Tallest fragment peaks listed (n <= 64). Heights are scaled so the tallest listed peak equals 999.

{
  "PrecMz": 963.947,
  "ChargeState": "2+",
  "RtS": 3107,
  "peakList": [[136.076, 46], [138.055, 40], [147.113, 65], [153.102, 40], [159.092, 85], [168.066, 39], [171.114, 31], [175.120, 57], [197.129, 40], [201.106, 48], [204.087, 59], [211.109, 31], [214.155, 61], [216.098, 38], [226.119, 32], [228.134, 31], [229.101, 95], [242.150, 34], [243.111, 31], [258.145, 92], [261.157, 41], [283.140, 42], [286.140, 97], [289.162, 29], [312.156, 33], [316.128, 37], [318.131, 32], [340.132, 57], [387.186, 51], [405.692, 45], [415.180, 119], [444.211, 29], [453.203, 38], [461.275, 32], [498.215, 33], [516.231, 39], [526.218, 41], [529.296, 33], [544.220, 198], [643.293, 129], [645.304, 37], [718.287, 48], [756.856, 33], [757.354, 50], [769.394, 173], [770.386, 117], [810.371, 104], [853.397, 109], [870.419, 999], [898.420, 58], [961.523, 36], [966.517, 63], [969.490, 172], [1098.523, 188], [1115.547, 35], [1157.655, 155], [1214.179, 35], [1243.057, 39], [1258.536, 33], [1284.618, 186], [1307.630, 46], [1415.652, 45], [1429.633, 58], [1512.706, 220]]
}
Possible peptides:
* DGIEPMWEVPQNQNGGR (confidence 99%)
Molecular formula: C81H123N25O28S; Matched intensity: 62%; Bond coverage: 10 of 16; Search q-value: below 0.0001; Residues whose order the peaks leave open: D1-I3, P10-Q11, N12-N14
Assignments: 870.419 (y8), 1512.706 (y13), 544.220 (int EPMW), 1098.523 (y10), 1284.618 (y11), 969.490 (y9), 643.293 (int PMWEV), 415.180 (b4), 853.397 (y8-17), 286.140 (b3), 229.101 (int PM), 258.145 (a3), 159.092 (W immonium), 175.120 (y1), 387.186 (a4), 757.354 (y13(2+)+i), 201.106 (int PM-28), 1415.652 (y12), 197.129 (int VP), 645.304 (y6), 316.128 (int WE), 756.856 (y13(2+)), 226.119 (int PQ), 171.114 (int GI), 243.111 (int QN), 289.162 (y3)

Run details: Digestion was done with trypsin. Fragmentation by HCD.